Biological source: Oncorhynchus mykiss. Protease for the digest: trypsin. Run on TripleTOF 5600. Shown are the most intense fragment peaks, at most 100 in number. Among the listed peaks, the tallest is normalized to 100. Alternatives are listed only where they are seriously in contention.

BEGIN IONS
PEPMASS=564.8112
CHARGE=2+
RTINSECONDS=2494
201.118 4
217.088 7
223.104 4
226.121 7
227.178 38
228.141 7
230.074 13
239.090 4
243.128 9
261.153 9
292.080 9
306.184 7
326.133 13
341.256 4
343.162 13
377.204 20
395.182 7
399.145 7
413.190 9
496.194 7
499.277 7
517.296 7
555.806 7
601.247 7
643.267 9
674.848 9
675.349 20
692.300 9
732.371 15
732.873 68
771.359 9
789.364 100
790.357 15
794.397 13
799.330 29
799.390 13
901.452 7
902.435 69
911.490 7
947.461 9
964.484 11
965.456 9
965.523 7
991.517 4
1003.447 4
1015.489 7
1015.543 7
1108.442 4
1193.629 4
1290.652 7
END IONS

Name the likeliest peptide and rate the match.
  IILPEADTEK - 99%

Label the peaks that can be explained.
227.178 b2, 377.204 y3, 395.182 y7²⁺, 555.806 parent-H2O²⁺, 692.300 y6, 771.359 y7-H2O, 789.364 y7, 902.435 y8, 964.484 b9-H2O, 1015.543 y9